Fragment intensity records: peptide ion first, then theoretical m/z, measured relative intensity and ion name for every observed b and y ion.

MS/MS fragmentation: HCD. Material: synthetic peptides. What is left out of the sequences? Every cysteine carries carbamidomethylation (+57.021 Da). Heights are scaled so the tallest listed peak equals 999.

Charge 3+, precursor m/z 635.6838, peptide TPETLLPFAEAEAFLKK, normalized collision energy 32
147.113 | 170 y1; 199.108 | 331 b2; 275.208 | 279 y2; 303.702 | 26 y5²⁺; 328.150 | 269 b3; 368.224 | 27 y6²⁺; 388.292 | 181 y3; 403.742 | 163 y7²⁺
429.198 | 120 b4; 468.263 | 82 y8²⁺; 503.782 | 150 y9²⁺; 535.360 | 211 y4; 542.282 | 341 b5; 577.316 | 56 y10²⁺; 606.397 | 336 y5; 625.843 | 812 y11²⁺
655.366 | 999 b6; 682.385 | 164 y12²⁺; 735.440 | 322 y6; 738.927 | 28 y13²⁺; 752.419 | 63 b7; 789.451 | 63 y14²⁺; 806.477 | 459 y7; 853.972 | 37 y15²⁺
899.487 | 180 b8; 902.498 | 14 y16²⁺; 935.520 | 356 y8; 970.524 | 105 b9; 1006.557 | 374 y9; 1099.567 | 30 b10; 1153.625 | 131 y10; 1170.604 | 7 b11
1250.678 | 279 y11; 1363.762 | 17 y12; 1370.684 | 5 b13; 1476.846 | 4 y13

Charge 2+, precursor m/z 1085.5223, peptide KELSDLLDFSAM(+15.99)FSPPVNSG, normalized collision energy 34
163.071 | 12 y2; 258.145 | 14 b2; 277.114 | 45 y3; 371.229 | 22 b3; 376.183 | 5 y4; 458.261 | 8 b4; 473.235 | 119 y5; 570.288 | 999 y6
573.288 | 33 b5; 657.320 | 48 y7; 683.832 | 6 b12²⁺; 686.372 | 42 b6; 799.456 | 57 b7; 804.389 | 9 y8; 849.408 | 9 b15²⁺; 914.483 | 56 b8
1061.551 | 29 b9; 1148.583 | 16 b10; 1219.620 | 18 b11; 1366.656 | 11 b12; 1600.756 | 7 b14

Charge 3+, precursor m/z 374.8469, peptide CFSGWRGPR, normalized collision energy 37
165.100 | 22 y3²⁺; 175.119 | 999 y1; 243.151 | 21 y4²⁺; 272.172 | 66 y2; 329.193 | 335 y3; 336.190 | 78 y5²⁺; 364.701 | 162 y6²⁺; 408.217 | 557 y7²⁺
481.751 | 155 y8²⁺; 671.374 | 32 y5

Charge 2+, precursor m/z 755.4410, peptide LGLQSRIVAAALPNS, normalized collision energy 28
106.050 | 1 y1; 171.113 | 3 b2; 220.093 | 60 y2; 284.197 | 3 b3; 317.146 | 999 y3; 384.740 | 2 b7²⁺; 430.230 | 109 y4; 434.274 | 7 b8²⁺
469.793 | 37 b9²⁺; 501.267 | 6 y5; 505.311 | 94 b10²⁺; 540.830 | 70 b11²⁺; 572.304 | 6 y6; 597.372 | 6 b12²⁺; 643.341 | 6 y7; 645.898 | 3 b13²⁺
655.389 | 11 b6; 768.473 | 11 b7; 867.541 | 34 b8; 938.578 | 30 b9; 1009.615 | 53 b10; 1011.595 | 2 y10; 1080.652 | 158 b11; 1098.627 | 4 y11
1193.736 | 608 b12; 1226.685 | 2 y12